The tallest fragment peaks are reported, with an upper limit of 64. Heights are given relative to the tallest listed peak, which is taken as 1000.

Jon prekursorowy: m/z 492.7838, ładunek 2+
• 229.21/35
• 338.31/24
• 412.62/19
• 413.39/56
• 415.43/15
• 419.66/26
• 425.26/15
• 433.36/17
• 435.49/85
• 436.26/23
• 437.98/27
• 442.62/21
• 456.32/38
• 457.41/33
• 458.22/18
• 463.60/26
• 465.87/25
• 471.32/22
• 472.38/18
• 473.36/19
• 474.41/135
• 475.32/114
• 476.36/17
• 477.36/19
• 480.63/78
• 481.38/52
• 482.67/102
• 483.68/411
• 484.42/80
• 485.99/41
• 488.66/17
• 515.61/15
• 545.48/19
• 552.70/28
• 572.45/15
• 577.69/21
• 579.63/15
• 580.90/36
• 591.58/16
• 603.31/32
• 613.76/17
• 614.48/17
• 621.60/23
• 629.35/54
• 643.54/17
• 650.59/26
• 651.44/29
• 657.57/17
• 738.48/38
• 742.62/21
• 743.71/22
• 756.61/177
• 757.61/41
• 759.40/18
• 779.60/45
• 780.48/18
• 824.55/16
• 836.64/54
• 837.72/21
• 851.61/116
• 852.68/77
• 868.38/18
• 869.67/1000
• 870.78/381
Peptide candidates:
* ELISELALP, 98%
Monoisotopic mass: 983.5539 Da
Share of listed intensity explained: 59%
Precursor neutral mass: 983.553 Da
Peak assignments: y_2 = 229.21 | y_4 = 413.39 | y_6 = 629.35 | y_7 = 742.62 | b_7 = 756.61 | b_8 = 869.67 | b_3-H2O = 338.31 | b_7-H2O = 738.48 | b_8-H2O = 851.61 | precursor-H2O 2+ = 483.68 | b_7 isotope = 757.61 | b_8-H2O isotope = 852.68 | b_8 isotope = 870.78

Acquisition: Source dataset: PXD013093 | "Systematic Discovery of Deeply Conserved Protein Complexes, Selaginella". The sample was obtained from Selaginella moellendorffii. Sample conditions: run type: fraction series; material: green tissue; extract: native protein extract, size exclusion chromatography; fraction: SEC fraction 23. Digestion enzyme: trypsin. Acquisition was done on Orbitrap Fusion Lumos. The fragment scans are low resolution (about ±0.5 m/z).